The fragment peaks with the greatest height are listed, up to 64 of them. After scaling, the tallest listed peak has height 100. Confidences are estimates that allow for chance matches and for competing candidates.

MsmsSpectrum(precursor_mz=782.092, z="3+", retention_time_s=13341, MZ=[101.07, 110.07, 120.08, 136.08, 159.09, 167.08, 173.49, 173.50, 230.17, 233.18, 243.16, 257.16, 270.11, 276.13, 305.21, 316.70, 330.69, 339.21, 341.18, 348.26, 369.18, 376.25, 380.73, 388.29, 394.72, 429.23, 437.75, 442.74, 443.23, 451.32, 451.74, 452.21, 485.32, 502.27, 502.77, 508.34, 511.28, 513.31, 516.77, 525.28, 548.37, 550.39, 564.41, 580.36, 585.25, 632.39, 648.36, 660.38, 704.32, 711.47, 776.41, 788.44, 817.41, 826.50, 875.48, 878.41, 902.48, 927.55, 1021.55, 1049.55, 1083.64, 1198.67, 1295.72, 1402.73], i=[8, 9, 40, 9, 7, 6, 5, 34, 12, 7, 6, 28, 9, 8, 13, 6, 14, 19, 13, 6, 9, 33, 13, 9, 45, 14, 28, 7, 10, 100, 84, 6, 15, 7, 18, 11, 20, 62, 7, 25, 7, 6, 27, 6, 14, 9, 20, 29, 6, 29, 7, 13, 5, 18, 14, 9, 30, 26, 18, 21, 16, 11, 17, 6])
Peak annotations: 451.32 = y1 +K(tmtpro) | 564.41 = y2 +I | 711.47 = y3 +F | 826.50 = y4 +D | 927.55 = y5 +T | 1083.64 = y7 +GV | 1198.67 = y8 +N(deam) | 1295.72 = y9 +P | 648.36 = y9++ | 376.25 = b1 +(tmtpro)-A | 513.31 = b2 +H | 257.16 = b2++ | 660.38 = b3 +F | 330.69 = b3++ | 788.44 = b4 +Q | 394.72 = b4++ | 902.48 = b5 +N | 451.74 = b5++ | 1049.55 = b6 +F | 525.28 = b6++ | 817.41 = b12++ | 442.74 = b5-H2O++ | 443.23 = b5-NH3++ | 516.77 = b6-NH3++ | 348.26 = a1 | 485.32 = a2 | 632.39 = a3 | 1021.55 = a6 | 776.41 = precursor-NH3+++ | 270.11 = PN(deam)G internal | 276.13 = FQ internal | 369.18 = PN(deam)GV internal | 585.25 = PN(deam)GVTD internal | 101.07 = imm Q | 110.07 = imm H | 120.08 = imm F | 305.21 = cleaved tag
Leading candidate: (tmtpro)-AHFQNFPN(deam)GVTDFIK(tmtpro) (99%)
Modifications: a TMTpro tag on the N-terminus, deamidation on N8 and a TMTpro tag on K15
Calculated mass: 2343.2509 Da
Precursor neutral mass: 2343.254 Da

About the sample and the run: Organism: Mus musculus. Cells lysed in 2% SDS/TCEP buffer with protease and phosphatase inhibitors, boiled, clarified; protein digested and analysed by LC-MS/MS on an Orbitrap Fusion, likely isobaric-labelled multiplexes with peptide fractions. Proteolysis: trypsin. The instrument in this experiment was Orbitrap Fusion; ions were fragmented by HCD.